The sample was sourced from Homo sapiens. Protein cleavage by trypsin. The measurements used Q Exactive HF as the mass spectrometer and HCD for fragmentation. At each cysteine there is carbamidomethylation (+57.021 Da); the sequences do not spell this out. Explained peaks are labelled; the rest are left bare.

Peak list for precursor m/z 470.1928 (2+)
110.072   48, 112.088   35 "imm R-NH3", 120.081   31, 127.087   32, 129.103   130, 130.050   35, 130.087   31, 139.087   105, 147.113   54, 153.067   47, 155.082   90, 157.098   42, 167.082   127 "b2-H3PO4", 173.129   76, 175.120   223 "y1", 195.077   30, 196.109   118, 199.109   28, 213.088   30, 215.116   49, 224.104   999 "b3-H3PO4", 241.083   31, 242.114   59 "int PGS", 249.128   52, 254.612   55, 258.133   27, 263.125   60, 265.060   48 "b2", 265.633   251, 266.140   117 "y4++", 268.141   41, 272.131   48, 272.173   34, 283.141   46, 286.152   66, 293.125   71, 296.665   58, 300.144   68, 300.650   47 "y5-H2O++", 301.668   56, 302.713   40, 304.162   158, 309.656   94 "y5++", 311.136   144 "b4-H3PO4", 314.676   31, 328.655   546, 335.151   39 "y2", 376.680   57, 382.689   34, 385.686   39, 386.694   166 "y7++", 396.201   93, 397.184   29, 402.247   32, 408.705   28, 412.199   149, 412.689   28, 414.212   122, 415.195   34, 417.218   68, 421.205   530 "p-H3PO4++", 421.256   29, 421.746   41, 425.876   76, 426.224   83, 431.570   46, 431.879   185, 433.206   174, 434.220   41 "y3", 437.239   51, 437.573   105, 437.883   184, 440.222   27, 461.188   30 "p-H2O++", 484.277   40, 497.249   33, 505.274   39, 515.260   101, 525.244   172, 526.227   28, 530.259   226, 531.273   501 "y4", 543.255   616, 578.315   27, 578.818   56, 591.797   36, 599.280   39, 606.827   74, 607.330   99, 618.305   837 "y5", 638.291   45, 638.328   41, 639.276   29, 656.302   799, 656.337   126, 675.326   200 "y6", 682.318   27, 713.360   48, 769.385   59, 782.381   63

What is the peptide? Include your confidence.
#1 S(ph)PGSPVCR [0.99]

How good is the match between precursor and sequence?
With a calculated m/z of 470.1913, the error comes to +3.1 ppm.

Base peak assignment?
For m/z 224.104, the assignment is b3-H3PO4: the first 3 residues (SPG), charge 1+ after loss of phosphoric acid.